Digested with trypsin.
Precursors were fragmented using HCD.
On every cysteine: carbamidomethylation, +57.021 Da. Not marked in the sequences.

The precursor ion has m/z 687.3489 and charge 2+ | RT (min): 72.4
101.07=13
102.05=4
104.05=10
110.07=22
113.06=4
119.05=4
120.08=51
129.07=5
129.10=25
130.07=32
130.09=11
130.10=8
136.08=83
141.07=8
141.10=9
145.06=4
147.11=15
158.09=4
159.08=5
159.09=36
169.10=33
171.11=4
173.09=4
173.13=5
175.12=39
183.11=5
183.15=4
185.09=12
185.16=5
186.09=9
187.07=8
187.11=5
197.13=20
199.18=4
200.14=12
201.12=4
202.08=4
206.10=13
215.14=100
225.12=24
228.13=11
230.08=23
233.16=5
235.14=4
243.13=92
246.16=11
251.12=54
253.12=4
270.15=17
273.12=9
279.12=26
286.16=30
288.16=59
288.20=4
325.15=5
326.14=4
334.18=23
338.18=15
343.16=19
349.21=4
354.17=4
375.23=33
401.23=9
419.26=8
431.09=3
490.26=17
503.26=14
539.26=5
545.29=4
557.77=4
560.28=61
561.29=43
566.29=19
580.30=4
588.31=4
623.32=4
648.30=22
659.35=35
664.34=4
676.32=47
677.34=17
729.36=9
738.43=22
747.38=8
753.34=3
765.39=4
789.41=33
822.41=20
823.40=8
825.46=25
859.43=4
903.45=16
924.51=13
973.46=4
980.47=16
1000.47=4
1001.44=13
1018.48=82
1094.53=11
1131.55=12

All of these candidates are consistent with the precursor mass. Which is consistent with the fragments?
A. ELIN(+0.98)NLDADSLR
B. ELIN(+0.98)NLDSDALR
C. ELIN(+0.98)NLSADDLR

Option: A; peptide: ELIN(+0.98)NLDADSLR. The number of matched b and y ions is 12 for A, 10 for B and 9 for C.

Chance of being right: 98%
Peak annotations: a1 102.05; y1-NH3 158.09; y1 175.12; a2 215.14; b2-H2O 225.12; b2 243.13; y2 288.20; internal IN(+0.98)N 343.16; y3 375.23; y4 490.26; y10-NH3++ 557.77; y5 561.29; y10++ 566.29; y6 676.32; y7 789.41; y8 903.45; y9-H2O 1000.47; y9-NH3 1001.44; y9 1018.48; y10 1131.55